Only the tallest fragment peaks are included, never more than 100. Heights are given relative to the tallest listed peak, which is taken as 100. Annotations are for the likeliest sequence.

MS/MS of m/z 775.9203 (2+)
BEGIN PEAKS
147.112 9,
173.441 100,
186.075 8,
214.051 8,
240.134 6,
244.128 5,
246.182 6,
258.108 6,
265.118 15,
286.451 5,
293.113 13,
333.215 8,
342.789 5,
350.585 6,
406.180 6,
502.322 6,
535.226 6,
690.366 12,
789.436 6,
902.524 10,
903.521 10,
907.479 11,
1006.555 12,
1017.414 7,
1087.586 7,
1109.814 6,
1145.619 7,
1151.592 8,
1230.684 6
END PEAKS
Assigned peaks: 265.118 a2, 293.113 b2, 690.366 y6, 903.521 y8 M+1, 902.524 y8, 147.112 y1, 333.215 y3, 789.436 y7, 246.182 y2
Assignment: EYIDKLVN[Deamidated]EISVK - 0.95
Molecular formula: C70H115N15O24 | Matched intensity: 28% | Backbone bonds with an ion: 7 of 12 | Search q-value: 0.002 | Source protein: Tagatose-6-phosphate kinase (fruK, Q185E1) | Organism: Clostridioides difficile | Observed mass: 1549.826 Da | Residues whose order the peaks leave open: E1-Y2, I3-K5, N8-I10

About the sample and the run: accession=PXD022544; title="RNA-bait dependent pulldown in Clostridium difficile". Species sampled: Clostridioides difficile 630. Digestion enzyme: trypsin. The spectra come from Orbitrap Fusion, and fragmentation was by HCD.